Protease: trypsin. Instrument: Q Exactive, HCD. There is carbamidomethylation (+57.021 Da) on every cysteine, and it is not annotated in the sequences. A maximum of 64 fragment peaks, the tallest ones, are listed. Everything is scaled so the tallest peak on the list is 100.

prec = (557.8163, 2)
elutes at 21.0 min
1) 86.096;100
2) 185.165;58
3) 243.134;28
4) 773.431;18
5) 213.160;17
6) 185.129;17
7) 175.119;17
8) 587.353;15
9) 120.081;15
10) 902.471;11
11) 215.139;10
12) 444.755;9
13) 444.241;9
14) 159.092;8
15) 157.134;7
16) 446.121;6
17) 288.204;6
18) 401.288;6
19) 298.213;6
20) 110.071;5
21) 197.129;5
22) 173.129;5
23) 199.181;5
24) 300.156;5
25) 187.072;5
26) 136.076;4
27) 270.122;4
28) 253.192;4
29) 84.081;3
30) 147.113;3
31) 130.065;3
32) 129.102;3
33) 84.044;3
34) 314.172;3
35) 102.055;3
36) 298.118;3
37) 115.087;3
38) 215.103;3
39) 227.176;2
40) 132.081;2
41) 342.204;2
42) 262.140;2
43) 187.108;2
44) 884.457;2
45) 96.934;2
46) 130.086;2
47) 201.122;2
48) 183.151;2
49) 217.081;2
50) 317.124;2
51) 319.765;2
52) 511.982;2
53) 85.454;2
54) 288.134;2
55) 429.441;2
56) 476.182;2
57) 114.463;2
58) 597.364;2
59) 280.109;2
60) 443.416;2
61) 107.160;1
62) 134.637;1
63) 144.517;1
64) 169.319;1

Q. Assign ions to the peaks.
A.
175.119: y1
288.204: y2
401.288: y3
587.353: y5
773.431: y6
902.471: y7
213.160: b2
342.204: b3
884.457: y7-H2O
185.165: a2
187.072: internal GE
199.181: internal LI-CO
215.139: internal IE-CO
227.176: internal LI
243.134: internal IE
300.156: internal GEL
84.044: immonium E-H2O
86.096: immonium L/I
102.055: immonium E
159.092: immonium W

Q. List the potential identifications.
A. VIEWGELIR (confidence 99%)

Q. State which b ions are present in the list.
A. b2 and b3.